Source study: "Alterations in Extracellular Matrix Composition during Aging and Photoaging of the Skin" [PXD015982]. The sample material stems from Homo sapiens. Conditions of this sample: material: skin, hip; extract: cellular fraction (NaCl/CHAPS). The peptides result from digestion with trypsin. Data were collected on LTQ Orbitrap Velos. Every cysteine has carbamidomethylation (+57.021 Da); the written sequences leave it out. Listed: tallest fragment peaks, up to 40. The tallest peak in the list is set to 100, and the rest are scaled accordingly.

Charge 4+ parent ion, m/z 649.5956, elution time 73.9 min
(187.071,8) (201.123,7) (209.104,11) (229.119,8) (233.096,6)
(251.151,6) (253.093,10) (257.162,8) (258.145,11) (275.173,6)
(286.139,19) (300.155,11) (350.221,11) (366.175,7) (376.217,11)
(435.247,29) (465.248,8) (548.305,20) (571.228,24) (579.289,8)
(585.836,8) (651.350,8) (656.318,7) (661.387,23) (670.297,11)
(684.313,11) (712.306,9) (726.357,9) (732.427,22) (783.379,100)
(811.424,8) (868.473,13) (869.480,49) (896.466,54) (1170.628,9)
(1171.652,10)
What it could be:
#1 VIHDNFGIVEGLMTTVHAITATQK - 99%
Chemical formula: C115H187N31O35S
Backbone bonds with an ion: 14 of 23
Order not fixed by the main ion series: V1-H3, V9-L12, T14-V16, T20-A21, Q23-K24
Peak assignments: 187.071 internal EG, 201.123 internal TV, 209.104 internal HA, 229.119 internal VE, 233.096 internal MT, 251.151 internal IH, 253.093 internal HD, 257.162 y2-H2O, 258.145 y2-NH3, 275.173 y2, 286.139 internal VEG, 300.155 internal EGL, 350.221 b3, 366.175 internal IHD, 376.217 y3, 435.247 y8++, 465.248 b4, 548.305 y5, 579.289 b5, 585.836 y11++, 651.350 y12++, 661.387 y6, 726.357 b6, 732.427 y7, 783.379 b7, 868.473 a8, 869.480 y8, 896.466 b8